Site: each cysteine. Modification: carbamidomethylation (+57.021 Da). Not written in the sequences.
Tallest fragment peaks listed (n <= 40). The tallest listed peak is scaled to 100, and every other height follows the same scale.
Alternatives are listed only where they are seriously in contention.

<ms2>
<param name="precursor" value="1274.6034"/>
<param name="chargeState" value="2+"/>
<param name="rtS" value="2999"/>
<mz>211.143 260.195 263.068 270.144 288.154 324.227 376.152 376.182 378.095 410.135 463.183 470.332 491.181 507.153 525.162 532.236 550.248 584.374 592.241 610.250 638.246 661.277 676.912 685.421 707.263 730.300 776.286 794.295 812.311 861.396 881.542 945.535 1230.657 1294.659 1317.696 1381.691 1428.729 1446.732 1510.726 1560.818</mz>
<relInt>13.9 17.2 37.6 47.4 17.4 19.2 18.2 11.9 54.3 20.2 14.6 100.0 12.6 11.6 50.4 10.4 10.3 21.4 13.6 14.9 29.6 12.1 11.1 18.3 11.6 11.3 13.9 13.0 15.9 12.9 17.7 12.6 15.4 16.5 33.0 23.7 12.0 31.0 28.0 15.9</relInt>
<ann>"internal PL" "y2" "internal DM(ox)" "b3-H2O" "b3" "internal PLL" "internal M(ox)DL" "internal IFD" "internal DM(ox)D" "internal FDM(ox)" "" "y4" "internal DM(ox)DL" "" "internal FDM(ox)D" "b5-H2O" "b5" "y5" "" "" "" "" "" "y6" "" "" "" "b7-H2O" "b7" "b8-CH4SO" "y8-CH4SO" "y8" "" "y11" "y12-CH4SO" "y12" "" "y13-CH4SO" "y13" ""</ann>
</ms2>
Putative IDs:
1. SSIFDM(ox)DLIESSFDLM(ox)TNPLLK (prob. 0.99)
Modified residues: oxidation on M6 and oxidation on M16
Theoretical neutral mass: 2547.2124 Da
Mass error: -7.9 ppm
Share of listed intensity explained: 79%
Bonds covered: 11 of 21
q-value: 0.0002
Taxon: Flavobacterium johnsoniae

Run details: Sample organism: Flavobacterium johnsoniae UW101. Digestion: trypsin. The spectra were recorded on Orbitrap Fusion Lumos.